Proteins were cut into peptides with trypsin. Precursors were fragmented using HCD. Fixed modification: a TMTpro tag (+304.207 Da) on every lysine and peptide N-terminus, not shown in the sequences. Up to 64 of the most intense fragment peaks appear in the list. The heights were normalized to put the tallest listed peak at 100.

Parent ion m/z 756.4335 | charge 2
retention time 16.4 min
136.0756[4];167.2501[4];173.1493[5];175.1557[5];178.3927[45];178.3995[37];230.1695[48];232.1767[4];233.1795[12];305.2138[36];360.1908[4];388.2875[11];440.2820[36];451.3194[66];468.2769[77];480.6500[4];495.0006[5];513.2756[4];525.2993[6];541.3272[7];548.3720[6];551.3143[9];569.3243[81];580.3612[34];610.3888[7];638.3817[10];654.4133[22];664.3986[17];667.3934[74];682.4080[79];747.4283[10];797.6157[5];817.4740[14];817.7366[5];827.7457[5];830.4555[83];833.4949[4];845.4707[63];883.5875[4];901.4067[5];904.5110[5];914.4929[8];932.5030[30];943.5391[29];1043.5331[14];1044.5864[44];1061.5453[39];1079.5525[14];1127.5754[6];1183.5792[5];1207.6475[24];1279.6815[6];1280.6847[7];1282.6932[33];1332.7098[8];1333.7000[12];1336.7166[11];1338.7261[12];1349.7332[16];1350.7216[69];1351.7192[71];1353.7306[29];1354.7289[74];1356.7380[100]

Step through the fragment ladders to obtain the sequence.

The precursor's neutral mass is 1510.852 Da, given m/z 756.4335 and charge 2+.

y ladder (C-terminus first), start = water + proton (19.018):
y1 451.3194: +432.3016 = K(+304.21)
y2 580.3612: +129.0418 = E
y3 667.3934: +87.0322 = S
y4 830.4555: +163.0621 = Y
y5 943.5391: +113.0836 = L/I
y6 1044.5864: +101.0473 = T
The gap from the last y ion to the whole peptide (MH+) is 467.27, which corresponds to Y with the terminal +304.21

b series (read from the N-terminus; start 1.007, a proton):
b1 468.2769: +467.2696 = Y with the terminal +304.21
b2 569.3243: +101.0474 = T
b3 682.4080: +113.0837 = L/I
b4 845.4707: +163.0627 = Y
b5 932.5030: +87.0323 = S
b6 1061.5453: +129.0423 = E
Difference between MH+ less water and the last b ion: 432.30 = K(+304.21)

The spectrum matches YTIYSEK, whose calculated mass is 1510.853 Da. These steps cannot tell L from I.

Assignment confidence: confident
Assignments:
136.0756  immonium Y
305.2138  tag ion
440.2820  a1
451.3194  y1
468.2769  b1
541.3272  a2
551.3143  b2-H2O
569.3243  b2
580.3612  y2
654.4133  a3
664.3986  b3-H2O
667.3934  y3
682.4080  b3
747.4283  p-H2O++
817.4740  a4
830.4555  y4
845.4707  b4
904.5110  a5
914.4929  b5-H2O
932.5030  b5
943.5391  y5
1043.5331  b6-H2O
1044.5864  y6
1061.5453  b6